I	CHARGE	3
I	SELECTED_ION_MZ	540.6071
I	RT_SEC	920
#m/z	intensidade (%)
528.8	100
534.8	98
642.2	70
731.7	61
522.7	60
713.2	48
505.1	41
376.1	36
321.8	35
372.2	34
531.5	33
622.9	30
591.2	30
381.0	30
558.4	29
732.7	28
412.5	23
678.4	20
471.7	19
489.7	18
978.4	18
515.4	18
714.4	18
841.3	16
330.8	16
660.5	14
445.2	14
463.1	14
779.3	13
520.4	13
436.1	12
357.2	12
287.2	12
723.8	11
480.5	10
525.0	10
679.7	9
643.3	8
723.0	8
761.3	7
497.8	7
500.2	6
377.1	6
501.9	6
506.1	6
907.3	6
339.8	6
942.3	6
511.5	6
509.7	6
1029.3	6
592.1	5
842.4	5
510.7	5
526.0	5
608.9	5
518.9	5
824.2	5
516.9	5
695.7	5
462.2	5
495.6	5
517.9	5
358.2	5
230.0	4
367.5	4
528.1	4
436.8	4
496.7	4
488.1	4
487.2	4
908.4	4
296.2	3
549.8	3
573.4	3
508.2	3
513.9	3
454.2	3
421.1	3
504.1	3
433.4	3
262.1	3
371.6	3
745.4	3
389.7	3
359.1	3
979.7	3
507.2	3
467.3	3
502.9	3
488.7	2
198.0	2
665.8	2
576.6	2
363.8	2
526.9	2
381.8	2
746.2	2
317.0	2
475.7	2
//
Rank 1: (+304.21)-ASQSTQAHENSR (prob. 0.99)
Modifications: a TMTpro tag on the N-terminus | Elemental formula: C58[13C]7H107N21[15N]2O25 | Calculated monoisotopic mass: 1618.7984 Da | Error: +0.7 ppm | Matched intensity: 51% | Cleavages seen: 9 of 11 | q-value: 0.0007 | Protein: Coronin-7 (CORO7, P57737)
Labelled peaks:
y2: 262.1
y5^2: 321.8
y6^2: 357.2
y3: 376.1
y3 M+1: 377.1
y7^2: 421.1
b2-H2O or b6-H2O^2: 445.2
y8^2: 471.7
y4-H2O: 487.2
y4-NH3: 488.1
b7^2: 489.7
y4: 505.1
y4 M+1: 506.1
y9^2: 515.4
p-H2O^3: 534.8
b8^2: 558.4
b3: 591.2
b3 M+1: 592.1
b9^2 or y11^2: 622.9
y5: 642.2
y5 M+1: 643.3
b4: 678.4
b10^2: 679.7
y6: 713.2
y6 M+1: 714.4
b11^2: 723.8
b5-H2O: 761.3
b5: 779.3
y7: 841.3
y7 M+1: 842.4
b6: 907.3
b6 M+1: 908.4
y8: 942.3
b7: 978.4
y9: 1029.3

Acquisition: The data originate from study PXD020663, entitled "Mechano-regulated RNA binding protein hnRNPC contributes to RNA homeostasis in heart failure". The sample comes from Homo sapiens. Digested with trypsin. The peptide ions were fragmented by CID; the mass spectrometer was Orbitrap Fusion Lumos. The fragment scans are low resolution (about ±0.5 m/z).